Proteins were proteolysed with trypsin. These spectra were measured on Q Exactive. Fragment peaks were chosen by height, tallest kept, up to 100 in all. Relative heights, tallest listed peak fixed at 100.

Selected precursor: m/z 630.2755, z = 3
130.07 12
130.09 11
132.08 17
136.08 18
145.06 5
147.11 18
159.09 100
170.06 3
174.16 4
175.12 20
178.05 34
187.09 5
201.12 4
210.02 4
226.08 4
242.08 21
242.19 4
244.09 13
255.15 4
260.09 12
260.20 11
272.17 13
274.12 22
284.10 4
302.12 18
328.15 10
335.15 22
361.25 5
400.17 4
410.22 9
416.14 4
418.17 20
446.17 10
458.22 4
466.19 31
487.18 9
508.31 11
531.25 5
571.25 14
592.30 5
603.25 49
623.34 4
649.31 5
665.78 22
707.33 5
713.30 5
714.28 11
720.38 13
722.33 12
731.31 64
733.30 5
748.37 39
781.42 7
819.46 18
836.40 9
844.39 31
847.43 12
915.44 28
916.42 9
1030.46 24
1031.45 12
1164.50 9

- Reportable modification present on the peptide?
  Affirmative: carbamidomethylation on C15.

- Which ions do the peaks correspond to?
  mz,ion
175.12,y1 +R
335.15,y2 +C[Carbamidomethyl]
466.19,y3 +M
603.25,y4 +H
844.39,y6 +IQ
915.44,y7 +A
458.22,y7++
1030.46,y8 +D
665.78,y11++ +GDQ
722.33,y12++ +L
145.06,b2 +GS
260.09,b3 +D
446.17,b4 +W
714.28,y5-NH3
571.25,y9-NH3++
242.08,b3-H2O
418.17,a4
244.09,internal-DQ
274.12,internal-DW-CO
302.12,internal-DW
416.14,internal-GDQD
159.09,immonium W

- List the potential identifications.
  1. GSDWLGDQDAIQHMC[Carbamidomethyl]R, probability 99%

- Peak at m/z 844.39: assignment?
  The peak at m/z 844.39 is assigned to y6, which represents the last 6 residues (IQHMCR), charge 1+.

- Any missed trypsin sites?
  None.

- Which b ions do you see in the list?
  b2, b3 and b4.